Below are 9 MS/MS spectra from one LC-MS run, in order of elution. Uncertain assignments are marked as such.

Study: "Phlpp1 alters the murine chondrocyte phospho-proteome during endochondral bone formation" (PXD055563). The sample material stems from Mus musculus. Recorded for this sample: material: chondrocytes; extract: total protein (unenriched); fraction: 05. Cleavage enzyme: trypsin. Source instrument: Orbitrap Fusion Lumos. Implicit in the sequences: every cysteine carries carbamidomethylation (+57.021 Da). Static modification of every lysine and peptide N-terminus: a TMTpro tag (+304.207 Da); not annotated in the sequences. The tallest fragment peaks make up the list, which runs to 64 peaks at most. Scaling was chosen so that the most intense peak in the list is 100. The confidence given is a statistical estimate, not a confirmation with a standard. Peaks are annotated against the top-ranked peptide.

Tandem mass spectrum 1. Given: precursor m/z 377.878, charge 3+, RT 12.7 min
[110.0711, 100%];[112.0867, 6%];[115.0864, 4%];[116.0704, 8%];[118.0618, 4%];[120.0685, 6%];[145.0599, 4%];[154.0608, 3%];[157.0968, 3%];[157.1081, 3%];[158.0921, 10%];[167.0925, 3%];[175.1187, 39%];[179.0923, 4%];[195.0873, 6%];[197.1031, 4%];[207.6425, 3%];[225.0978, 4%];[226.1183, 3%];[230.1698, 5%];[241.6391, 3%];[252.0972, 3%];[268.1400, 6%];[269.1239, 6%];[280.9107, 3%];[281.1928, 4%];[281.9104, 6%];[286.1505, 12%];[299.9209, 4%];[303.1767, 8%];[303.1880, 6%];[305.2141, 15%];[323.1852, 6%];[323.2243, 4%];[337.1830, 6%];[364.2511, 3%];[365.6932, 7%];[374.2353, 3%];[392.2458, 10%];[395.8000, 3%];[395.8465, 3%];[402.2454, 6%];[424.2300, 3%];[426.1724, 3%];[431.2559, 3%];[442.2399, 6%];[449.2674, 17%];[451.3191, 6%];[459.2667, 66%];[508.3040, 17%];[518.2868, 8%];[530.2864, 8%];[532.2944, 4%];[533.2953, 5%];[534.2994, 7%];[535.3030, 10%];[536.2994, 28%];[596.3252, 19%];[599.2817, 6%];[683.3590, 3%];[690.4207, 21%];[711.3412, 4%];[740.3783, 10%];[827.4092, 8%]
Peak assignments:
175.1187: y1
303.1767: y2
402.2454: y3
459.2667: y4
596.3252: y5
683.3590: y6
740.3783: y7
392.2458: b1
449.2674: b2
536.2994: b3
337.1830: b4^2
365.6932: b5^2
157.1081: y1-18
158.0921: y1-17
286.1505: y2-17
442.2399: y4-17
431.2559: b2-18
518.2868: b3-18
364.2511: a1
508.3040: a3
145.0599: internal-GS
157.0968: internal-GV
167.0925: internal-HG-28
195.0873: internal-HG
197.1031: internal-SH-28
225.0978: internal-SH
110.0711: imm. H
112.0867: imm. R-17
305.2141: cleaved tag
Putative peptide: SGSHGVQR
Reliability: 99%
Calculated monoisotopic mass: 1130.6117 Da

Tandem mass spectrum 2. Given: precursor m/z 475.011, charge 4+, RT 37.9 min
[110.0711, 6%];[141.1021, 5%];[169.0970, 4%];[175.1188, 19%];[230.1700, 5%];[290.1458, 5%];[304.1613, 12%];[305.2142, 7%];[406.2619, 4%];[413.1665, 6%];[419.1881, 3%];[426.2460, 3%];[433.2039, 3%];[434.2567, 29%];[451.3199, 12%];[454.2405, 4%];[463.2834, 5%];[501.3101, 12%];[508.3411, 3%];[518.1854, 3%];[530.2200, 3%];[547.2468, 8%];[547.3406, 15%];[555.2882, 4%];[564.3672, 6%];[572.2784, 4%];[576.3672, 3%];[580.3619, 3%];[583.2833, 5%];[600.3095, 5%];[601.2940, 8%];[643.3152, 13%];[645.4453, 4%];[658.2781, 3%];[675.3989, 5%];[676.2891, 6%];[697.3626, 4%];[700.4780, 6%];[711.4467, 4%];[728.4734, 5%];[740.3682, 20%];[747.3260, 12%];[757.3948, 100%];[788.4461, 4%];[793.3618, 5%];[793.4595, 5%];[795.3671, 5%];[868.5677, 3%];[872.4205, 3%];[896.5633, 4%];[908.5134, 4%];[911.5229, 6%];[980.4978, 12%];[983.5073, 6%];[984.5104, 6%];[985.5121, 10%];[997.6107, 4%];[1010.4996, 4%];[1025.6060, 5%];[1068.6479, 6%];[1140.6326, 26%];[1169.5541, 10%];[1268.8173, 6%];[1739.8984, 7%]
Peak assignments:
175.1188: y1
304.1613: y2
433.2039: y3
757.3948: y6
872.4205: y7
1169.5541: y10
728.4734: b4
896.5633: b6
1025.6060: b7
1140.6326: b8
572.2784: y4-17
643.3152: y5-17
740.3682: y6-17
501.3101: b2-17
711.4467: b4-17
700.4780: a4
868.5677: a6
997.6107: a7
141.1021: internal-PA-28
169.0970: internal-PA
413.1665: internal-PAED
454.2405: internal-PARE
583.2833: internal-PAREE
305.2142: cleaved tag
Putative peptide: RGPLPAEDPAREER
Reliability: 99%
Calculated monoisotopic mass: 1896.0138 Da

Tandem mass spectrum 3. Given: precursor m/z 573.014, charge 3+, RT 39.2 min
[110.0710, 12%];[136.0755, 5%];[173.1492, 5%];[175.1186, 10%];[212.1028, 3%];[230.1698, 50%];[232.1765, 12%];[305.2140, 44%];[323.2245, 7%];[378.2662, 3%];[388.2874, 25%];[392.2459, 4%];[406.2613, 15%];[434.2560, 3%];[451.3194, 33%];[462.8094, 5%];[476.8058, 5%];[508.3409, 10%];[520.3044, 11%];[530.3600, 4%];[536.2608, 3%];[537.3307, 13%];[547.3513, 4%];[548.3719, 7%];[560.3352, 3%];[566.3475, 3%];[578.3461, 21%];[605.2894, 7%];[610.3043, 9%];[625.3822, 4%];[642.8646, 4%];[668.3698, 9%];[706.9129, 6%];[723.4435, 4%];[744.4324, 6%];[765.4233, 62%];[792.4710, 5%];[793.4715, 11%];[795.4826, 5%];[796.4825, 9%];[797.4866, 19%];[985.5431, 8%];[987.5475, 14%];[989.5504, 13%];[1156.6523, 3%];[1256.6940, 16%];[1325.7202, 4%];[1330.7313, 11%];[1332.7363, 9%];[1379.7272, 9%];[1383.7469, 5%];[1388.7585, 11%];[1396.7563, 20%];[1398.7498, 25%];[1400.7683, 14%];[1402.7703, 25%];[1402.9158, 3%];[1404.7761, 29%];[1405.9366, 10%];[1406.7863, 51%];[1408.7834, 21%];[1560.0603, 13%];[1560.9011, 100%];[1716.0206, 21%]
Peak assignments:
451.3194: y1
508.3409: y2
668.3698: y3
765.4233: y4
406.2613: b1
520.3044: b2
476.8058: b3^2
378.2662: a1
305.2140: cleaved tag
Putative peptide: TNKPCGK
Reliability: 99%
Calculated monoisotopic mass: 1716.0174 Da

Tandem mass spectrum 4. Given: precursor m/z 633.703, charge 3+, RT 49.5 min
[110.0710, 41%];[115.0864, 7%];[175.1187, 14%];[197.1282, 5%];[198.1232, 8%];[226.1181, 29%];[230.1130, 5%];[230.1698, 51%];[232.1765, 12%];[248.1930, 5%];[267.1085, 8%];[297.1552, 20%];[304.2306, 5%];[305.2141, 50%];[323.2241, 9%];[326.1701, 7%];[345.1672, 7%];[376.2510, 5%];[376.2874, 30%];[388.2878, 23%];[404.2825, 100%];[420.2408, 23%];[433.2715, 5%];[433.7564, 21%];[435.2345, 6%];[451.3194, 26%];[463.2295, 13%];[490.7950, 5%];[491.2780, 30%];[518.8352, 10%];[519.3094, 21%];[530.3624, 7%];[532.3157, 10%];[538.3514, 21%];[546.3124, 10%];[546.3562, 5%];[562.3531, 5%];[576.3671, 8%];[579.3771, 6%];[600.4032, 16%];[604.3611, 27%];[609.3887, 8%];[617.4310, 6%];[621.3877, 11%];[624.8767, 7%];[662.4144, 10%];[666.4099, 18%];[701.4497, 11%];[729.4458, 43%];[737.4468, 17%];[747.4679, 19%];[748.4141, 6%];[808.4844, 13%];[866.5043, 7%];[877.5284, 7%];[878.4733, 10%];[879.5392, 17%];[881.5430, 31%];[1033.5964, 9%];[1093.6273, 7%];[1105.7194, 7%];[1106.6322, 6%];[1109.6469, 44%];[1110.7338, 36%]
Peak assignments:
451.3194: y1
538.3514: y2
609.3887: y3
666.4099: y4
737.4468: y5
808.4844: y6
1033.5964: y8
748.4141: y12^2
404.2825: b1
600.4032: b3
729.4458: b4
866.5043: b5
433.7564: b5^2
546.3124: b7^2
376.2874: a1
701.4497: a4
297.1552: internal-PQA
326.1701: internal-PVE
463.2295: internal-PVEH
110.0710: imm. H
305.2141: cleaved tag
Putative peptide: VPVEHPQAAGASK
Reliability: 99%
Calculated monoisotopic mass: 1898.0871 Da

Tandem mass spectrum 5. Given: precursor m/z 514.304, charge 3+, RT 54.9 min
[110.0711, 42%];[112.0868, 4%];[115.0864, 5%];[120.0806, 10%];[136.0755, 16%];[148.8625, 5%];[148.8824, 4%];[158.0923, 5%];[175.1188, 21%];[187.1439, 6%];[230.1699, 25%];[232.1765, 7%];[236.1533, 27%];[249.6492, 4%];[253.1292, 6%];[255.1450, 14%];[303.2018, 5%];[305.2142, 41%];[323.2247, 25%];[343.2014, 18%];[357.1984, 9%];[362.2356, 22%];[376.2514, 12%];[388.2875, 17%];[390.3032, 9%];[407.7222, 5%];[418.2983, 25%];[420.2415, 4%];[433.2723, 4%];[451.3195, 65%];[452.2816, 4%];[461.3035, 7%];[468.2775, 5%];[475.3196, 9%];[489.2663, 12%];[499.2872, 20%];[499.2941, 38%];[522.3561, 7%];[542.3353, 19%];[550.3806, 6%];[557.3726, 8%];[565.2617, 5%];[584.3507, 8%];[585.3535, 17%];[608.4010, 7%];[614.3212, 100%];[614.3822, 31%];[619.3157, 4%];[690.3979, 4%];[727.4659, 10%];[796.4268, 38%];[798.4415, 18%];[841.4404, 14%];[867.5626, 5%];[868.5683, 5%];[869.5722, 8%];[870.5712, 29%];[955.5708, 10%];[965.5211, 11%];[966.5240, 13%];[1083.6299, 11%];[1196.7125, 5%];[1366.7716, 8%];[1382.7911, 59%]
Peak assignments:
451.3195: y1
614.3822: y2
727.4659: y3
362.2356: b1
499.2941: b2
614.3212: b3
357.1984: b4^2
407.7222: b5^2
796.4268: b5-18
110.0711: imm. H
136.0755: imm. Y
305.2142: cleaved tag
Putative peptide: GHDVTIYK
Reliability: 99%
Calculated monoisotopic mass: 1539.8906 Da

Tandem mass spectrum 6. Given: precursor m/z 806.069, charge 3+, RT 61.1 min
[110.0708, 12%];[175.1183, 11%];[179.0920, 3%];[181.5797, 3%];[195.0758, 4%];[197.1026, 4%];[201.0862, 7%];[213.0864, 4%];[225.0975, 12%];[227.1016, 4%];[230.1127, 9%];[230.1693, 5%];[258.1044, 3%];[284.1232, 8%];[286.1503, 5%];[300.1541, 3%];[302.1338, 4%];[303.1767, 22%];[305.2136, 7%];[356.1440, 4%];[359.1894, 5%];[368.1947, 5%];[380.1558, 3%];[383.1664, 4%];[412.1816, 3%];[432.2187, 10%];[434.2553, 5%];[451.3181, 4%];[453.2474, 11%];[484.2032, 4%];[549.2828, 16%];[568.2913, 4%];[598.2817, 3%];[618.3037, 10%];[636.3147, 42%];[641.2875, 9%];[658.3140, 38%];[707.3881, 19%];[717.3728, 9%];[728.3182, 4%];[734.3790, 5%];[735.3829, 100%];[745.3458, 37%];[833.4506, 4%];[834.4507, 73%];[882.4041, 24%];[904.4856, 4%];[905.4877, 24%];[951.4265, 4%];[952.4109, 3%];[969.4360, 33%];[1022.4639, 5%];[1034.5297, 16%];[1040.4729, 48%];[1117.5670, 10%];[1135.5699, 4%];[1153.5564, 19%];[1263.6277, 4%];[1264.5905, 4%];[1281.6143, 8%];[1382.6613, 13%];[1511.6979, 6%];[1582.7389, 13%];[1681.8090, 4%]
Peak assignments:
175.1183: y1
303.1767: y2
432.2187: y3
658.3140: y5
745.3458: y6
882.4041: y7
969.4360: y8
1040.4729: y9
1153.5564: y10
1281.6143: y11
1382.6613: y12
1511.6979: y13
1582.7389: y14
1681.8090: y15
434.2553: b1
549.2828: b2
636.3147: b3
735.3829: b4
834.4507: b5
905.4877: b6
1034.5297: b7
1135.5699: b8
1263.6277: b9
286.1503: y2-17
641.2875: y5-17
728.3182: y6-17
951.4265: y8-18
952.4109: y8-17
1022.4639: y9-18
1264.5905: y11-17
618.3037: b3-18
717.3728: b4-18
1117.5670: b8-18
707.3881: a4
197.1026: internal-SH-28
201.0862: internal-AE
225.0975: internal-SH
227.1016: internal-PE
230.1127: internal-TQ
284.1232: internal-DSV-18
300.1541: internal-VAE
302.1338: internal-DSV
356.1440: internal-PEE
383.1664: internal-ASHS
484.2032: internal-PEEQ
110.0708: imm. H
305.2136: cleaved tag
Putative peptide: EDSVVAETQLASHSPEEQR
Reliability: 99%
Calculated monoisotopic mass: 2415.1839 Da

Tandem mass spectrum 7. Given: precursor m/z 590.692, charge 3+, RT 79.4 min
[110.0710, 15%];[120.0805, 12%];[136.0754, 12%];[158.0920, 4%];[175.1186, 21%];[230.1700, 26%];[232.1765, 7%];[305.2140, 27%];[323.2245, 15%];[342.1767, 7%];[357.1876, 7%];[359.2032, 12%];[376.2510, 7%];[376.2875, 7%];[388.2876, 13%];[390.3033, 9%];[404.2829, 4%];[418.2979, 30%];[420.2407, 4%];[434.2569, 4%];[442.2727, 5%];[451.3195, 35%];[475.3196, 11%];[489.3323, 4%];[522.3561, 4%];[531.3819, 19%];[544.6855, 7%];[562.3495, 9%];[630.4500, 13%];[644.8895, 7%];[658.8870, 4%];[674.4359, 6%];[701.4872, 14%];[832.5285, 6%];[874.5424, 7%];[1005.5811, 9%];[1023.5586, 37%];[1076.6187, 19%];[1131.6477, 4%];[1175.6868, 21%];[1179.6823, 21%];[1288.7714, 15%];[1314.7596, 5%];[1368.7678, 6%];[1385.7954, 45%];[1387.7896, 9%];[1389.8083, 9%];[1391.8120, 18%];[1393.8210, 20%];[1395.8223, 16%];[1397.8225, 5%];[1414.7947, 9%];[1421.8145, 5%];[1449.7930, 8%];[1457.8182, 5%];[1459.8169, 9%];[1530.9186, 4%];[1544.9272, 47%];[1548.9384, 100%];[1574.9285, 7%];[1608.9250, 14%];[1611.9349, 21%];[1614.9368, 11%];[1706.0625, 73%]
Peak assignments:
175.1186: y1
359.2032: y3
418.2979: b1
531.3819: b2
630.4500: b3
701.4872: b4
832.5285: b5
158.0920: y1-17
342.1767: y3-17
874.5424: y5-64
1005.5811: y6-64
1076.6187: y7-64
1175.6868: y8-64
1288.7714: y9-64
390.3033: a1
305.2140: cleaved tag
Putative peptide: LIVAMM[+15.9949]KPSR
Reliability: 80%
Could also be: LIVAM[+15.9949]MKPSR (prob. 5%)

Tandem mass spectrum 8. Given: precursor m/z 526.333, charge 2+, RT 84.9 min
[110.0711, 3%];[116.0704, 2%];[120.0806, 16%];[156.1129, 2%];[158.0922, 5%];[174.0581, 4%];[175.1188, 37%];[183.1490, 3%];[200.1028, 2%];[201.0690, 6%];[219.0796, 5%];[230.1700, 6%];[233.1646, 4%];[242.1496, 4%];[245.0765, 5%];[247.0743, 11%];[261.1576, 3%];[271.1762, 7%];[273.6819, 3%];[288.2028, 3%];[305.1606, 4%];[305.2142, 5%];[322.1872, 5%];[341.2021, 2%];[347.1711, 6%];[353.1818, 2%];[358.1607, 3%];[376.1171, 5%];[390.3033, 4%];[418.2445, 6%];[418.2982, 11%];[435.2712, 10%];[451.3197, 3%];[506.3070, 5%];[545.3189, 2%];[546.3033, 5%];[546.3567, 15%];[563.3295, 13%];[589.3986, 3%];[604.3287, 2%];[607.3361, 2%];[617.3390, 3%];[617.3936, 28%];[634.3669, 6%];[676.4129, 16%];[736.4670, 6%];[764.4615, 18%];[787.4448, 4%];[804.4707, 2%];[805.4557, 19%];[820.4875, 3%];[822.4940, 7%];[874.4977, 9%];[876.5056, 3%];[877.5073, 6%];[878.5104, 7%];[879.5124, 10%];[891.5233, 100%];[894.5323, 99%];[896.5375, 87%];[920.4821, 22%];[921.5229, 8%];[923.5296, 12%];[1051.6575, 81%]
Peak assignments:
175.1188: y1
322.1872: y2
435.2712: y3
506.3070: y4
563.3295: y5
676.4129: y6
546.3567: b3
617.3936: b4
158.0922: y1-17
305.1606: y2-17
418.2445: y3-17
546.3033: y5-17
589.3986: a4
1051.6575: parent
242.1496: internal-LGA
120.0806: imm. F
305.2142: cleaved tag
Putative peptide: ALGALFR
Reliability: 99%
Calculated monoisotopic mass: 1050.6511 Da

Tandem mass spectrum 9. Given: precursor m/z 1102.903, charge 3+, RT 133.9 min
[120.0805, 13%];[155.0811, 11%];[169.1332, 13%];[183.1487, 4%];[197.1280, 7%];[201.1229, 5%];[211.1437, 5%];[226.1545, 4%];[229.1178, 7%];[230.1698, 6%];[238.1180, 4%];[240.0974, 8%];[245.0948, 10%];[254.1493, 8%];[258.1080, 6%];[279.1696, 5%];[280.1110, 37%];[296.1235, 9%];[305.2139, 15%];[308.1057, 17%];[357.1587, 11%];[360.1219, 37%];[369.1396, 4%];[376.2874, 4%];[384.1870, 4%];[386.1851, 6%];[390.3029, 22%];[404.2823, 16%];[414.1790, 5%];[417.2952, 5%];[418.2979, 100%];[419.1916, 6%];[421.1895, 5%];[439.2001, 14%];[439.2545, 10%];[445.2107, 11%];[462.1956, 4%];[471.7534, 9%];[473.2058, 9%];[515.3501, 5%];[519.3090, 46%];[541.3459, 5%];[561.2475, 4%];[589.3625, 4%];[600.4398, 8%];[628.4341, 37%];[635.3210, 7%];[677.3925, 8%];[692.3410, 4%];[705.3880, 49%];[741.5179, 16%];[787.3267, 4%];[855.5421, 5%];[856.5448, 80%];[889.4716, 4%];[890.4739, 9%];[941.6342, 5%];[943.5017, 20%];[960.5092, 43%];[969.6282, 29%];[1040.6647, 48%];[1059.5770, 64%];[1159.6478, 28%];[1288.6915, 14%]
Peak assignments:
279.1696: y2
439.2001: y3
635.3210: y5
692.3410: y6
418.2979: b1
515.3501: b2
628.4341: b3
741.5179: b4
856.5448: b5
969.6282: b6
1040.6647: b7
421.1895: y3-18
390.3029: a1
600.4398: a3
941.6342: a6
240.0974: internal-GAE-18
254.1493: internal-GPV
258.1080: internal-GAE
357.1587: internal-PVC
360.1219: internal-PM[+15.9949]D
414.1790: internal-GPVC
419.1916: internal-FGVD
439.2545: internal-PIID
462.1956: internal-QEFG
473.2058: internal-PM[+15.9949]DI
120.0805: imm. F
305.2139: cleaved tag
Putative peptide: LPIIDIAPM[+15.9949]DIGGAEQEFGVDIGPVCFL
Reliability: 90%
Calculated monoisotopic mass: 3305.6888 Da